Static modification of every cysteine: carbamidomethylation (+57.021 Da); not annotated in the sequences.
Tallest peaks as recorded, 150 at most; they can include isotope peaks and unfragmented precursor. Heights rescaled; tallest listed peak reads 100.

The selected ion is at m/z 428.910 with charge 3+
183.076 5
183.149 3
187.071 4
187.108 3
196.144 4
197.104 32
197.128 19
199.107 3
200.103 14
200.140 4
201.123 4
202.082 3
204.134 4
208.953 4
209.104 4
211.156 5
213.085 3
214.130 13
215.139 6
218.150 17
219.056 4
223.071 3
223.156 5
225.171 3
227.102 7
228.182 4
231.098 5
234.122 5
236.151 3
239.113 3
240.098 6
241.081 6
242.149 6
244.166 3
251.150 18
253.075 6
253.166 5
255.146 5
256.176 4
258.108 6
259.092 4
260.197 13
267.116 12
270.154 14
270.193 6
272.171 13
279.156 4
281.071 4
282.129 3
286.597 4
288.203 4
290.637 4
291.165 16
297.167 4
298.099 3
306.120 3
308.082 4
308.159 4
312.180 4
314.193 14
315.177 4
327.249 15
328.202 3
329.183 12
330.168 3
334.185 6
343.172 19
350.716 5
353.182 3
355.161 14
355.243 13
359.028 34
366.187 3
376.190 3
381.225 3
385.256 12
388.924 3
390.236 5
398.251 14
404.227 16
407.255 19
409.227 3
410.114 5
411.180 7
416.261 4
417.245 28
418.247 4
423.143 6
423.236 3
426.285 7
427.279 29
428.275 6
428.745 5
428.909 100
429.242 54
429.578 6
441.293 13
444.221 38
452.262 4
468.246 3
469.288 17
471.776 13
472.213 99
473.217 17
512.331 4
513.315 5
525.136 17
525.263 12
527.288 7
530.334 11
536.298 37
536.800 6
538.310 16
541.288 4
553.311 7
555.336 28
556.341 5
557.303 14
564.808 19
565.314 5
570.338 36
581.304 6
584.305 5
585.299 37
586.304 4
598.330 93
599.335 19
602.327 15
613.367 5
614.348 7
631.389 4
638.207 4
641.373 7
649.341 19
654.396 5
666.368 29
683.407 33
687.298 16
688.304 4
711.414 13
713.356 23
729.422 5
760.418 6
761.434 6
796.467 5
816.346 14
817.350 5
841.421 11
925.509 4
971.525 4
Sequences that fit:
  GREELQQLRR	very high, 99%
Calculated monoisotopic mass: 1283.7058 Da | Share of listed intensity explained: 38% | Bond coverage: 7 of 9 | From protein: Uncharacterized protein (LMXM_28_2610, E9B084) | Protein positions: 1226-1235 | Taxon: Leishmania mexicana
Interpreted peaks:
- y5++, 350.716
- y6++, 407.255
- y7++, 471.776
- y8++, 536.298
- y9++, 614.348
- b2+, 214.130
- b3+, 343.172
- b4+, 472.213
- b5+, 585.299
- b6+, 713.356
- b7+, 841.421
- y2-NH3+, 314.193
- y3-NH3+, 427.279
- y4-NH3+, 555.336
- y8-H2O++, 527.288
- b2-NH3+, 197.104
- a3+, 315.177
- a4+, 444.221
- a5+, 557.303
- prec-NH3+++, 423.236
- prec+++, 428.909
- internal QLR, 398.251
- prec+++ iso1, 429.242
- prec+++ iso2, 429.578
- b4+ iso1, 473.217
- y8++ iso1, 536.800
- y4-NH3+ iso1, 556.341
- b5+ iso1, 586.304

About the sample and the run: organism=Leishmania mexicana MHOM/GT/2001/U1103. Sample conditions: strain: MHOM/GT/2001/U1103 Cas9 T7; material: flagellar skeletons (axonemes) of promastigotes; genotype: parental (Cas9 T7); extract: detergent- and salt-insoluble flagellar skeleton fraction. Proteolysis was carried out with trypsin. Fragment spectra were generated by HCD and measured on Q Exactive.